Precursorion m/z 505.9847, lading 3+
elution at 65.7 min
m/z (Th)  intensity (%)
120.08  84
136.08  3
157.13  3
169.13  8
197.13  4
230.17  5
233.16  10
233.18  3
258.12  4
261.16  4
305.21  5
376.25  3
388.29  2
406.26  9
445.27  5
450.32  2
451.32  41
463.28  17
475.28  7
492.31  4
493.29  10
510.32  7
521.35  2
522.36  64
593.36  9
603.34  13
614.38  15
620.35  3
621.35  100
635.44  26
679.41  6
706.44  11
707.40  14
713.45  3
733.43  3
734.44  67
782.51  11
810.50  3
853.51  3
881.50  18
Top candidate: [+304.2071]-TSQIFLAK[+304.2071] 99%
Formula: C58[13C]14H120N12[15N]4O18 | Calculated monoisotopic mass: 1514.9318 Da | Mass error: +0.3 ppm | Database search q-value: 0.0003 | Organism: Rattus norvegicus | Measured neutral mass: 1514.932 Da | Stretches of unproven order: none
Assignments: 621.35 is b3; 120.08 is imm F; 734.44 is b4; 522.36 is y2; 451.32 is y1; 635.44 is y3; 881.50 is b5; 603.34 is b3-H2O; 782.51 is y4; 706.44 is a4; 493.29 is b2; 233.16 is int IF-CO; 593.36 is a3; 406.26 is b1; 475.28 is b2-H2O; 305.21 is tag ion; 261.16 is int IF; 853.51 is a5

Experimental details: Organism(s): Rattus norvegicus. Recorded for this sample: material: hippocampus; time: young adult (8 weeks old at start); tmt mix: ethanol gavage and water gavage rats; fraction: 17. Enzyme: trypsin. The instrument used was Q Exactive HF.